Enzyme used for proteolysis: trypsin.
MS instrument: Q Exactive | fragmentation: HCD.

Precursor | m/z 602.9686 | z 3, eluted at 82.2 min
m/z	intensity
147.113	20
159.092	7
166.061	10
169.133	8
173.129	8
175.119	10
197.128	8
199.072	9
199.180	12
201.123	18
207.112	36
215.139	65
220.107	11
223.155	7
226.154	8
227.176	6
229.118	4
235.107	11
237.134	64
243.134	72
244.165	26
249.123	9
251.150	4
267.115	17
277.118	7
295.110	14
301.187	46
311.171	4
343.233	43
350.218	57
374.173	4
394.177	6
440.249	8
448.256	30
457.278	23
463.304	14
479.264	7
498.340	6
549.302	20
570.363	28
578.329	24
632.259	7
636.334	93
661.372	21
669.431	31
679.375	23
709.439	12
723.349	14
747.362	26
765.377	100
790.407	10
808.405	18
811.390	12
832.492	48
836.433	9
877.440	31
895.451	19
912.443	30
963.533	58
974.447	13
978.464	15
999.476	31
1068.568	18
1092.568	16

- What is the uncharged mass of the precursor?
  1805.884 Da, obtained as 3 × (m/z − 1.00728).

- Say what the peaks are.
  y1 147.11 | internal-IL-CO 199.18 | internal-LD-CO 201.12 | internal-SF-CO 207.11 | internal-HI-CO 223.16 | y2-H2O 226.15 | internal-IL 227.18 | internal-LD 229.12 | internal-SF 235.11 | b2 237.13 | y2 244.17 | internal-TF 249.12 | internal-HI 251.15 | internal-FE 277.12 | y3 301.19 | b3 350.22 | y4 448.26 | b4 463.30 | internal-HILD 479.26 | y5 549.30 | b5 578.33 | y6 636.33 | b6-H2O 661.37 | b6 679.38 | y7-H2O 747.36 | y7 765.38 | b7-H2O 790.41 | b8-H2O 877.44 | b8 895.45 | y8 912.44 | y9 999.48

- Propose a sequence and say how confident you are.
  VHILDTESFESTFGPK (confidence 0.99)
Likely interfering peptide: LEMYVLNPVK (2+), giving b2 243.13 | y3 343.23 | b3 374.17 | y4 457.28 | y5 570.36 | y6 669.43 | y7 832.49 | y8 963.53 | y9 1092.57